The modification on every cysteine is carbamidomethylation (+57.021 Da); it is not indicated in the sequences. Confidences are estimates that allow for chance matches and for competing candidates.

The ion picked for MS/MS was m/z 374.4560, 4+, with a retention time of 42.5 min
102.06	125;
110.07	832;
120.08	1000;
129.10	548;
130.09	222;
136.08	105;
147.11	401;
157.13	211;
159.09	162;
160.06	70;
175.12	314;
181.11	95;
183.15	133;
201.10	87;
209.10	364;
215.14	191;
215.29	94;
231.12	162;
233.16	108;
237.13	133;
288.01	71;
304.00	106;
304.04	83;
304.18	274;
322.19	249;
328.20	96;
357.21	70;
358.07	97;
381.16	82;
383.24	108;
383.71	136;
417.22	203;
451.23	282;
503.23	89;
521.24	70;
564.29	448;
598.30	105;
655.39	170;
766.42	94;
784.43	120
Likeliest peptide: HAIEFLESGKHVK
How sure: near certain
Modified residues: none
Calculated monoisotopic mass: 1493.7991 Da
Mass error: -2.8 ppm
Species: Helicobacter cinaedi
Precursor neutral mass: 1493.795 Da
Residues the ladder does not order: H1-A2, S8-K10
Annotation: 102.06 Imm-E, 110.07 Imm-H, 120.08 Imm-F, 129.10 y1-H2O, 130.09 y1-NH3, 147.11 y1, 181.11 a2, 209.10 b2, 237.13 int HV, 304.18 b3-H2O, 322.19 b3, 328.20 y6^2+, 383.24 y3, 383.71 y7-H2O^2+, 417.22 b11^3+, 451.23 b4, 598.30 b5, 655.39 y6, 766.42 y7-H2O, 784.43 y7

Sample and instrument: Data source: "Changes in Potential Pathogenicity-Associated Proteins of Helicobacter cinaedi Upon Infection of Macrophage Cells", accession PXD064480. The sample comes from Helicobacter cinaedi CCUG 18818 = ATCC BAA-847. The sample: strain: ATCC BAA-847. Digestion enzyme: trypsin. The mass spectrometer was Q Exactive HF.